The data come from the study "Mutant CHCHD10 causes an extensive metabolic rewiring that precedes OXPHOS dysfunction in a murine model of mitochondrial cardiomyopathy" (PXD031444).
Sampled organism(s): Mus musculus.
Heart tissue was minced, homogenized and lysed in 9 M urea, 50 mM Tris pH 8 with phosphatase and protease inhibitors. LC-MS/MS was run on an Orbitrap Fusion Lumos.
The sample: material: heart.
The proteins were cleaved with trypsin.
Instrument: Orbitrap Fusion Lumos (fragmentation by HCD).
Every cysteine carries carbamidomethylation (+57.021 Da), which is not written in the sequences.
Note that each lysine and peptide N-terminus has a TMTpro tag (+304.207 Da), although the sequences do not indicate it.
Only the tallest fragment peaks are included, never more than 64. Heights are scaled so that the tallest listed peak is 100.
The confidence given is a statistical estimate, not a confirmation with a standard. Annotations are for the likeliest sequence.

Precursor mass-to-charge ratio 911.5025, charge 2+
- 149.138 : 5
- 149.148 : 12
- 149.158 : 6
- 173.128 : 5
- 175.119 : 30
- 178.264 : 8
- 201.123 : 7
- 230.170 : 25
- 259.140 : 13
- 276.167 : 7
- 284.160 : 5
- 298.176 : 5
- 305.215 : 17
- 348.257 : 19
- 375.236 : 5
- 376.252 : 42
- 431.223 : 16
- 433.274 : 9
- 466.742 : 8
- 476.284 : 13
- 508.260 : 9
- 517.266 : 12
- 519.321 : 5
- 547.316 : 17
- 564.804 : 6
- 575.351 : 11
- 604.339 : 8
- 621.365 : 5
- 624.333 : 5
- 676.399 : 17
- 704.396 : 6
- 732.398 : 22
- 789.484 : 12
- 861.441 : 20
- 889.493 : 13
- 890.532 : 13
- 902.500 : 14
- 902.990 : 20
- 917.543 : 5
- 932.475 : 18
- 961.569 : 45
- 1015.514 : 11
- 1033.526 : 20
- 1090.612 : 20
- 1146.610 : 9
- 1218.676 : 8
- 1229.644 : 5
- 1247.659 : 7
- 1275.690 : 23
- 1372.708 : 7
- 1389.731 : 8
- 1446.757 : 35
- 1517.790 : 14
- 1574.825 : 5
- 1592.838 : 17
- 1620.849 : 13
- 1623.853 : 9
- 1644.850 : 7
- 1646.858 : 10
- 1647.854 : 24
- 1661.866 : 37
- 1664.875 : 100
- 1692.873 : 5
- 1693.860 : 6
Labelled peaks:
- 961.569: y9
- 376.252: b1
- 1446.757: y14
- 175.119: y1
- 1275.690: y12
- 732.398: b5
- 1033.526: b8
- 1090.612: y10
- 861.441: b6
- 902.990: parent-NH3++
- 348.257: a1
- 932.475: b7
- 676.399: y6
- 305.215: cleaved tag
- 547.316: b3
- 902.500: parent-H2O++
- 476.284: y4
- 890.532: y8
- 259.140: y2-NH3
- 789.484: y7
- 575.351: y5
- 1015.514: b8-H2O
- 1146.610: b9
- 433.274: b2
- 1218.676: y11
- 1389.731: y13
- 604.339: b4
- 276.167: y2
- 201.123: int(TV)
- 1372.708: y13-NH3
- 1247.659: b10
- 519.321: a3
- 1229.644: b10-H2O
- 173.128: int(TV-CO)
- 375.236: y3
Possible identities:
* AGNGQEATITVTVTR (99%)
Molecular formula: C70[13C]7H133N21[15N]2O27 | Precursor mass error: -0.7 ppm | Share of listed intensity explained: 58% | Bond coverage: 14 of 14 | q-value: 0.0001 | Source protein: Basement membrane-specific heparan sulfate proteoglycan core protein (Hspg2, E9PZ16) | Measured neutral mass: 1820.990 Da